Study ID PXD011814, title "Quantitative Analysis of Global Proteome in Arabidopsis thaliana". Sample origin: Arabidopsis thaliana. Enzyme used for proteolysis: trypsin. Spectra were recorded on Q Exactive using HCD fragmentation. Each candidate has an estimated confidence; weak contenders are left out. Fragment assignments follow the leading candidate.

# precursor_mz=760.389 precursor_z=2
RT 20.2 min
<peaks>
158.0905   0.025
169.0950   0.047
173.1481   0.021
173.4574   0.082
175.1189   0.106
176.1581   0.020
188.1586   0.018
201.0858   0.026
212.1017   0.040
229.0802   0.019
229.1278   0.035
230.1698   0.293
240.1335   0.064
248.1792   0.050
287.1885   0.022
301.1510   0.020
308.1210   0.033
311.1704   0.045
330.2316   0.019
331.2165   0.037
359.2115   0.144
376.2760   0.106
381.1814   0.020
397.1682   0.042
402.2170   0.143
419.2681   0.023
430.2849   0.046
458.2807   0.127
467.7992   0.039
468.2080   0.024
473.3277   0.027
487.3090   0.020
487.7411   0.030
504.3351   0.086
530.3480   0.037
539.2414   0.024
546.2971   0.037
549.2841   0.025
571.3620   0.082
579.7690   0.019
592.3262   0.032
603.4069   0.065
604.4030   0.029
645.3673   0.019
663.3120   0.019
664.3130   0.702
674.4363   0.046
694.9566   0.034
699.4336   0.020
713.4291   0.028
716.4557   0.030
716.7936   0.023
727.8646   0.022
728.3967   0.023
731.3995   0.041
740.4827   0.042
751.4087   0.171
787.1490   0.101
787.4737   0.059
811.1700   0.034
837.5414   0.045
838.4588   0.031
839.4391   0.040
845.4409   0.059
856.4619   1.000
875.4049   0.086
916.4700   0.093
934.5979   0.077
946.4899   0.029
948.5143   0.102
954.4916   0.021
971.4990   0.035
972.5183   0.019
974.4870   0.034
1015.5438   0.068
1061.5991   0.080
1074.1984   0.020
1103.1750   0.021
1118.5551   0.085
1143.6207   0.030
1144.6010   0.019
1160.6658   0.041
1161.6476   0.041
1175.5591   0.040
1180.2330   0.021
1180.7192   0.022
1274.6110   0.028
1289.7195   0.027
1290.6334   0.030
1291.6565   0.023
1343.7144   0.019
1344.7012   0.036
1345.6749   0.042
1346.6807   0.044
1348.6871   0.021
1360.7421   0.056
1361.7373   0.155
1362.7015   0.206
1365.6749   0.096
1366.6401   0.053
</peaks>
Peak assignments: {"y(9)": 856.4619, "b(4)": 664.3130, "whole tag": 230.1698, "b(2)": 402.2170, "y(1)": 175.1189, "b(6)": 875.4049, "y(11)": 1118.5551, "int. PNV": 311.1704, "b(12) 13C": 1346.6807, "b(12)": 1345.6749, "b(10)": 1175.5591, "y(9)-NH3": 839.4391, "y(6)": 546.2971, "y(10)": 971.4990, "y(2)-NH3": 229.1278, "b(7)": 974.4870, "y(9)-H2O": 838.4588, "b(11)": 1274.6110, "b(3)": 549.2841, "y(1)-NH3": 158.0905, "b(1)": 287.1885, "int. NVS": 301.1510, "y(7)": 645.3673}
Hits:
1. [TMT6plex]-GDFDPNVSGGVAR, probability 0.99
Modifications: a TMT 6/10/11-plex tag on the N-terminus; Calculated mass: 1518.7630 Da; Backbone bonds with an ion: 9 of 12; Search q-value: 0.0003; Order not shown by the fragments: P5-N6, S8-G10